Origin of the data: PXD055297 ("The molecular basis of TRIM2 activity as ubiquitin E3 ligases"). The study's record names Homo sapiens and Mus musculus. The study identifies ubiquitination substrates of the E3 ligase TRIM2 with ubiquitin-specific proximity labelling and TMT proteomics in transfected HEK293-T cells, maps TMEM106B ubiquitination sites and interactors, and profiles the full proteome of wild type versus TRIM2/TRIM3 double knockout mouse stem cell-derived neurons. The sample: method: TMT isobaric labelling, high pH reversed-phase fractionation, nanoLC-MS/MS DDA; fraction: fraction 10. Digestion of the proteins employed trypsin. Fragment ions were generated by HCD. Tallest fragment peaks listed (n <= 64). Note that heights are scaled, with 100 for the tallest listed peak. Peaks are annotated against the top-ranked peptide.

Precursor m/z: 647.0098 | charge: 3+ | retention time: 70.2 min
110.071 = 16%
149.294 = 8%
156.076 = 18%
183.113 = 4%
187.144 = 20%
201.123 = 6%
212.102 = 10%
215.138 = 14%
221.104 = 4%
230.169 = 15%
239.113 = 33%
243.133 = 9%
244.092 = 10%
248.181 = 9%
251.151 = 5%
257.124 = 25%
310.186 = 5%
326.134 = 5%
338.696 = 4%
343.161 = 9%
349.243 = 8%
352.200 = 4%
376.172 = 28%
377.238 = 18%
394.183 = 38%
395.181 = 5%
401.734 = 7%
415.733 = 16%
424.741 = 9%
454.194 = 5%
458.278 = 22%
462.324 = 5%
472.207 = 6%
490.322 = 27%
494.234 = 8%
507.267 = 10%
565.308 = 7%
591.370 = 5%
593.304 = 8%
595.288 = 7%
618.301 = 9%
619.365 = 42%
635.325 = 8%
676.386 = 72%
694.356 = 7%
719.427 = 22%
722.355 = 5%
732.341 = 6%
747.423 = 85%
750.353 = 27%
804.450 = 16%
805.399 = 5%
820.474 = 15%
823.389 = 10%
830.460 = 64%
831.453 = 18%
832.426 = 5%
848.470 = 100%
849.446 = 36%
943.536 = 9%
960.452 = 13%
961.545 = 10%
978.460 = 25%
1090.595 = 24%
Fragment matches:
| m/z | ion |
|---|---|
| 848.470 | b6 |
| 747.423 | b5 |
| 676.386 | b4 |
| 830.460 | b6-H2O |
| 619.365 | b3 |
| 394.183 | y3 |
| 239.113 | y2-H2O |
| 376.172 | y3-H2O |
| 750.353 | y6 |
| 490.322 | b2 |
| 257.124 | y2 |
| 978.460 | y8 |
| 1090.595 | b8 |
| 719.427 | a5 |
| 187.144 | TI-CO internal |
| 377.238 | b1 |
| 156.076 | y1 |
| 110.071 | Imm-H |
| 820.474 | a6 |
| 230.169 | cleaved tag |
| 215.138 | TI internal |
| 960.452 | y8-H2O |
| 244.092 | DQ internal |
| 507.267 | y4 |
| 943.536 | b7-H2O |
| 618.301 | y5-NH3 |
| 243.133 | LE internal |
| 343.161 | VDQ internal |
| 494.234 | DQIH internal |
| 635.325 | y5 |
| 349.243 | a1 |
| 732.341 | y6-H2O |
| 591.370 | a3 |
| 251.151 | IH internal |
| 462.324 | a2 |
| 352.200 | IHT internal |
Putative IDs: {"[TMT6plex]-FLEGATIEVDQIHTH": 0.99}
Modified residues: a TMT 6/10/11-plex tag on the N-terminus; Calculated mass: 1938.0050 Da; Error: +1.3 ppm; Explained intensity: 77%; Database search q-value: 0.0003